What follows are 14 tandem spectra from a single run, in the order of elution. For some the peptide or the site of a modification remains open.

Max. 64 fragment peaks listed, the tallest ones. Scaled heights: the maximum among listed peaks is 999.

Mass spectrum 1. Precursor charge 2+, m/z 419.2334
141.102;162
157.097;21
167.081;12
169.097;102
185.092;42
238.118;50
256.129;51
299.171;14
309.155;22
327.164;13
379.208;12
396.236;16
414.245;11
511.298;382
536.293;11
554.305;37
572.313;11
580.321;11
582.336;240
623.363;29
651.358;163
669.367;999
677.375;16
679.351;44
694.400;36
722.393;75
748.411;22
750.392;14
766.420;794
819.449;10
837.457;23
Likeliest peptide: APSAPRAPA
Certainty: 0.99
Close rivals: none close
Calculated mass: 836.4505 Da
Explained peaks: {"669.367": "y7", "766.420": "y8", "511.298": "y5", "582.336": "y6", "651.358": "b7", "141.102": "a2", "169.097": "b2", "256.129": "b3", "238.118": "b3-H2O", "185.092": "int PS", "623.363": "a7", "837.457": "precursor", "748.411": "b8", "309.155": "b4-H2O", "157.097": "int PS-CO", "396.236": "y4-H2O", "299.171": "a4", "327.164": "b4", "167.081": "int PS-H2O", "580.321": "b6", "414.245": "y4"}

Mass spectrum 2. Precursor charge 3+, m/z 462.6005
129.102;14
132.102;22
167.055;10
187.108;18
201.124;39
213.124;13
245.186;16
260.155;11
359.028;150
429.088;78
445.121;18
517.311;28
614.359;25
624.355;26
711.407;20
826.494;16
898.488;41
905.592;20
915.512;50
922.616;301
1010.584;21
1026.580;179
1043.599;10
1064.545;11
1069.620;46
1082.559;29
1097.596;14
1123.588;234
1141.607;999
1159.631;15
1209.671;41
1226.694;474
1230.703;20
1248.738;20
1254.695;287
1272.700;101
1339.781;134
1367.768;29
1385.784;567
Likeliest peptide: not identified

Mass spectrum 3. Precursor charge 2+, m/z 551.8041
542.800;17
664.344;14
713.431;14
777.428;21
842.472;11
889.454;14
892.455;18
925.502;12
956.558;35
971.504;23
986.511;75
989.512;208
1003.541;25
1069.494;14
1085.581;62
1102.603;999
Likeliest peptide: VPGERFREL
Certainty: 0.90
Close rivals: none close
Calculated mass: 1101.5931 Da
Explained peaks: {"1102.603": "precursor", "986.511": "y8-NH3", "1003.541": "y8", "971.504": "b8", "542.800": "precursor-H2O++", "889.454": "y7-NH3", "842.472": "b7"}
Likely also present: NPDIM[Oxidation]RQTL, charge 2, m/z 552.28; its peaks: y5 664.344, y6 777.428, y7 892.455, y8 989.512

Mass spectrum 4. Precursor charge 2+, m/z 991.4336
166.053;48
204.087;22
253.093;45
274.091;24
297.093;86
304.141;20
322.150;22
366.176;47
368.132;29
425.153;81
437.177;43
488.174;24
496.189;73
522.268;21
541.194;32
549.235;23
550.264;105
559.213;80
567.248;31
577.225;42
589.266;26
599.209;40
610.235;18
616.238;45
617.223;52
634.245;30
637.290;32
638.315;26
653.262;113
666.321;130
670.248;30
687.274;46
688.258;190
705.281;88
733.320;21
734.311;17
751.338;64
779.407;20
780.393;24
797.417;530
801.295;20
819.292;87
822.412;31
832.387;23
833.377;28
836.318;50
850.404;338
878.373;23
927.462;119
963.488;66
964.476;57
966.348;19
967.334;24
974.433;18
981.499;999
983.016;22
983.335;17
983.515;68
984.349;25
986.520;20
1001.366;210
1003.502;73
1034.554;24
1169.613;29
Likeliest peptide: EEEEPEEETTLGSRLM[Oxidation]S
Certainty: 0.75
Close rivals: none close
Explained peaks: {"981.499": "y9", "1001.366": "b8", "666.321": "y6", "963.488": "y9-H2O", "964.476": "y9-NH3", "522.268": "y4", "779.407": "y7", "983.335": "b8-H2O"}

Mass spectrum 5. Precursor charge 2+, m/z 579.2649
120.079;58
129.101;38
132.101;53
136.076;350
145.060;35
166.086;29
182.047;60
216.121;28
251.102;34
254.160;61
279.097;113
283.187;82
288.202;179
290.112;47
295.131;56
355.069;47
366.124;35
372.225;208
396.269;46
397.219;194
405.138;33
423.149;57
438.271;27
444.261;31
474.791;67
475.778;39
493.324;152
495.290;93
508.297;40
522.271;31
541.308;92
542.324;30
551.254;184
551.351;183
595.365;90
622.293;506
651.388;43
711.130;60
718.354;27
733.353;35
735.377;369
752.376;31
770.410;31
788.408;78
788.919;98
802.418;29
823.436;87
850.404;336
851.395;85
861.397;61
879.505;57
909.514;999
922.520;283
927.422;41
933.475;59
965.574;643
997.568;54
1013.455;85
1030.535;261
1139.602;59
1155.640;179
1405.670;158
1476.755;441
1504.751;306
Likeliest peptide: GSYDLANRDF
Certainty: 0.99
Close rivals: none close
Calculated mass: 1156.5149 Da
Explained peaks: {"622.293": "y5", "735.377": "y6", "136.076": "imm Y", "850.404": "y7", "551.254": "y4", "120.079": "imm F", "423.149": "b4", "290.112": "b3-H2O", "145.060": "b2", "405.138": "b4-H2O", "166.086": "y1", "718.354": "y6-NH3"}

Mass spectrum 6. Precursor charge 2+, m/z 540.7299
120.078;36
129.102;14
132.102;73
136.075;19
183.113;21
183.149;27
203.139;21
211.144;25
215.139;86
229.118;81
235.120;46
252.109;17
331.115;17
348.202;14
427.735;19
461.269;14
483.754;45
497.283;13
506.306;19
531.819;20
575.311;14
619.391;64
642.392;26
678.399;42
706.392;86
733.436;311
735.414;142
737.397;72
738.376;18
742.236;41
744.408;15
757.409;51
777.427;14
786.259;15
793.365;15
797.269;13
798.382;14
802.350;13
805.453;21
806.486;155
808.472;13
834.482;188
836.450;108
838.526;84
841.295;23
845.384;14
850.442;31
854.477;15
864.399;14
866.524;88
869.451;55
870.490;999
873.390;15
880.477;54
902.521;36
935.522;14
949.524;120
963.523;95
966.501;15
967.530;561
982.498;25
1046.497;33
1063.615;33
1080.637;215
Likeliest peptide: not identified

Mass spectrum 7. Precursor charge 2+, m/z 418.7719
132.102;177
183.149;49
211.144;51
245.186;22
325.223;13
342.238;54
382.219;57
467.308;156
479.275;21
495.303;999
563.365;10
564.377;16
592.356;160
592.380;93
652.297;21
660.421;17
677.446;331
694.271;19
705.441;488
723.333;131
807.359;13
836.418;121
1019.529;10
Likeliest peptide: PRGALPLL
Certainty: 0.35
Close rivals: RAGPLPLL, probability 0.30; RPGALPLL, probability 0.20
Another sequence also explains some of the peaks.
Explained peaks, assuming the first: {"495.303": "b5", "705.441": "b7", "677.446": "a7", "132.102": "y1", "592.356": "b6", "467.308": "a5", "382.219": "b4", "342.238": "y3", "211.144": "int LP", "183.149": "int LP-CO", "245.186": "y2"}

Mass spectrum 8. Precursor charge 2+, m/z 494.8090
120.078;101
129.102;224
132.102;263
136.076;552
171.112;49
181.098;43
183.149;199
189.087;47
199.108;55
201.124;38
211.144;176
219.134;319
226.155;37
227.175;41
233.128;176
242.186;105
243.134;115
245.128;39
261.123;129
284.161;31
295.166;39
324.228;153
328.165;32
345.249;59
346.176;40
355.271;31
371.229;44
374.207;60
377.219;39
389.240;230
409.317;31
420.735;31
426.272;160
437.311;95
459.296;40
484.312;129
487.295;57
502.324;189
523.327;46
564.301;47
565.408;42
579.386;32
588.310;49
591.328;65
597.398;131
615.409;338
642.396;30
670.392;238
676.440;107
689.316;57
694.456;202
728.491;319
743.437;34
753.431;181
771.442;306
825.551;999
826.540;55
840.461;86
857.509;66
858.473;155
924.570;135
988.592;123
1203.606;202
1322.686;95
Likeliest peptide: no confident match
Some peaks fit a peptide that may have been co-isolated: KPSLPFTSL, charge 2, m/z 495.29; its peaks: y1 132.102, y2 219.134, b2 226.155, b4 426.272, b5 523.327, y5 564.301, b6 670.392, b7 771.442, b8 858.473

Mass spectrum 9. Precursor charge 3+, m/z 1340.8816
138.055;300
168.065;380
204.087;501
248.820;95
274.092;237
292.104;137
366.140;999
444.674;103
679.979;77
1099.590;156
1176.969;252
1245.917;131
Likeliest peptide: none found

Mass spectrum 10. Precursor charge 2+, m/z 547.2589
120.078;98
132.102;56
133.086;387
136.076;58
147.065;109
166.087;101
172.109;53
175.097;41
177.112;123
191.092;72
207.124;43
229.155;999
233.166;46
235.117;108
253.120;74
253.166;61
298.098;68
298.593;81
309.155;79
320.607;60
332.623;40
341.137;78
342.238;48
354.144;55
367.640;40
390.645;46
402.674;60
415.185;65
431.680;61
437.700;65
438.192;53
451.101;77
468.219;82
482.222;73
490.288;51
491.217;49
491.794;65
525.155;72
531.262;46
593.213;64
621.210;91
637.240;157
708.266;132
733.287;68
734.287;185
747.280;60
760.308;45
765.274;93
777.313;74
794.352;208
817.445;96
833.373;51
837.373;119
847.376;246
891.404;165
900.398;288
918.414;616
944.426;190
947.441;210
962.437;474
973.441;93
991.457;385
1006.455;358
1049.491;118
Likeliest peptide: unknown

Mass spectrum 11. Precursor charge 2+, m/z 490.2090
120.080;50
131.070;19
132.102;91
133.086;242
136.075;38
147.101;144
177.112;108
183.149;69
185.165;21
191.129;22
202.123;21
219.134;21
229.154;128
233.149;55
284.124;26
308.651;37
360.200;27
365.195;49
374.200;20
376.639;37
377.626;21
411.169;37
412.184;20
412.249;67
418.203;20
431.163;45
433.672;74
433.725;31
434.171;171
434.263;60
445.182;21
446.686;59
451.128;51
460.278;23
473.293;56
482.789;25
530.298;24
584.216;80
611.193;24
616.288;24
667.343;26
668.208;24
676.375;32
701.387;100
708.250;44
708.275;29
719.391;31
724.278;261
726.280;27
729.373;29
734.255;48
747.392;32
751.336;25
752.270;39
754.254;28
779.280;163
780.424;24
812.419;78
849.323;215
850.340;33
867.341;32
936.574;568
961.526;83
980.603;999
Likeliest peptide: unidentified

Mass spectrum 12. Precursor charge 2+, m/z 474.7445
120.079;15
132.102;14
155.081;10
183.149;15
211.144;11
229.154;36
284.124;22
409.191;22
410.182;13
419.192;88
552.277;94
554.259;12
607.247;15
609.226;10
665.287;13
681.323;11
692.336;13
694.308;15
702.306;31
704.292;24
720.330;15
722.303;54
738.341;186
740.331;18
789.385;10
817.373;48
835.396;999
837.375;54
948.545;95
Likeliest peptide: LPGEPGEHL
Certainty: 0.95
Close rivals: none close
Calculated mass: 947.4712 Da
Explained peaks: {"835.396": "y8", "738.341": "y7", "552.277": "y5", "817.373": "b8", "409.191": "b8++", "284.124": "int PGE", "720.330": "y7-H2O", "183.149": "a2", "132.102": "y1", "681.323": "y6", "211.144": "b2", "789.385": "a8", "155.081": "int PG"}

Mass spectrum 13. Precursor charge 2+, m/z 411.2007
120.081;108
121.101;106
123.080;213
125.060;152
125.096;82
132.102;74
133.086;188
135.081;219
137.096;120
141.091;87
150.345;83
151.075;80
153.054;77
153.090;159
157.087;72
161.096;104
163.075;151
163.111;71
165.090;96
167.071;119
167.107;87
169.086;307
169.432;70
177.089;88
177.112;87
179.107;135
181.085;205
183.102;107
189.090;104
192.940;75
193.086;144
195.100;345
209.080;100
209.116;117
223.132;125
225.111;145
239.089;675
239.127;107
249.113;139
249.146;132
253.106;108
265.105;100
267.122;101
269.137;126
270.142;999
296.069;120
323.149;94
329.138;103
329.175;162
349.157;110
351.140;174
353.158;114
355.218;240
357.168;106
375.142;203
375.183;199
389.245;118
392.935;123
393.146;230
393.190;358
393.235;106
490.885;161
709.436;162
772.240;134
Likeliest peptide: unidentified

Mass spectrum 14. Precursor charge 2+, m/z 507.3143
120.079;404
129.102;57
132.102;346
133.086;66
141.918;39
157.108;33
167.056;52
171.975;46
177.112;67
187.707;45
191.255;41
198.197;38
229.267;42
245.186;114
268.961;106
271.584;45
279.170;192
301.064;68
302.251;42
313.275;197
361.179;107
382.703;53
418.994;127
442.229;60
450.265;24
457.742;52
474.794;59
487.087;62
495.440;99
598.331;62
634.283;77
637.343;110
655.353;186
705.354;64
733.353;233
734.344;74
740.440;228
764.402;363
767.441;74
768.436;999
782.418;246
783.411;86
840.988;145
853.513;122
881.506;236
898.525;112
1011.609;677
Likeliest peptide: none found

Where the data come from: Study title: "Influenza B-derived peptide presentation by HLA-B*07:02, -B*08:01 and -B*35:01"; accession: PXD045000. The specimen is from Homo sapiens. Experimental condition: strain: C1R.B*07:02; material: B-lymphoblastoid cells; genotype: transfected with HLA-B*07:02; treatment: uninfected; extract: HLA class I peptides immunopurified with W6/32 antibody; fraction: pool 5. Enzyme field: none; sample not digested. Instrument | Q Exactive.